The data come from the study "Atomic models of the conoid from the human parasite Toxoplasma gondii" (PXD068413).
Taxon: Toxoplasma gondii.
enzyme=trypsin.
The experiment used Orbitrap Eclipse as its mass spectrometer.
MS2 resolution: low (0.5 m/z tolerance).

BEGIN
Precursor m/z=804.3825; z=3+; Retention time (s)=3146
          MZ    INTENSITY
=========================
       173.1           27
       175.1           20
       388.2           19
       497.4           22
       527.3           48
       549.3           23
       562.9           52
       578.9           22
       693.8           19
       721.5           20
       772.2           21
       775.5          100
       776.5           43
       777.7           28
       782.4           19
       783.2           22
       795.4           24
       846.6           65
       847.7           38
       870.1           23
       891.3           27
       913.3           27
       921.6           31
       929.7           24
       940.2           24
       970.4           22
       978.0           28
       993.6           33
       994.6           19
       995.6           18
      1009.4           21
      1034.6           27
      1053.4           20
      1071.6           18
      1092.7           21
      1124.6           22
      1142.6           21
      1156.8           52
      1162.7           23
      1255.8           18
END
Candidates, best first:
1) SDEHSTNAAGTALYM(+15.99)APEVFKR 99%
Mods: oxidation on M15 | Formula: C103H159N29O36S | Calculated monoisotopic mass: 2410.1223 Da | Mass error: +1.4 ppm | Matched intensity: 67% | Bonds covered: 10 of 21 | Neutral mass: 2410.126 Da | Residues whose order the peaks leave open: D2-A9, P17-E18, V19-R22
Matched peaks: 175.1 [y1 or a2], 388.2 [y6++], 497.4 [y8++], 527.3 [b11-H2O++], 549.3 [y4], 562.9 [b12-H2O++], 578.9 [y9++], 721.5 [y12++], 775.5 [y6], 776.5 [y6 isotope], 783.2 [b15++], 846.6 [y7], 847.7 [y7 isotope], 913.3 [b9], 970.4 [b10], 993.6 [y8], 994.6 [y8 isotope], 1053.4 [b11-H2O], 1071.6 [b11], 1124.6 [b12-H2O], 1142.6 [b12], 1156.8 [y9], 1162.7 [y21++], 1255.8 [b13]